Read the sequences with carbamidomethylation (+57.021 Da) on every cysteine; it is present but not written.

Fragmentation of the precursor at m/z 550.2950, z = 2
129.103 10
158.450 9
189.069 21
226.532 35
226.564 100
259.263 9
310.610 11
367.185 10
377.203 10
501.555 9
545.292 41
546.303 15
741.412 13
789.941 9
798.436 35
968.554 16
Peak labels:
- y5, 545.292
- y8, 798.436
- b2, 189.069
- y7, 741.412
- y3, 377.203
- y1-H2O, 129.103
Sequence: MGIGPVPATEK
Certainty: confident, 99%
Competing matches: none
Intensity explained: 37%; Bonds covered: 5 of 10; Measured neutral mass: 1098.575 Da; Order not shown by the fragments: M1-G2, P5-V6, P7-A8, T9-K11

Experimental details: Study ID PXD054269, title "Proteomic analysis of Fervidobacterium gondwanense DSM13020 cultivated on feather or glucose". The sample comes from Fervidobacterium gondwanense DSM 13020. Experimental condition: strain: DSM 13020; genome: CP126501. Peptides were generated by digestion with trypsin. MS/MS acquired on Orbitrap Exploris 480.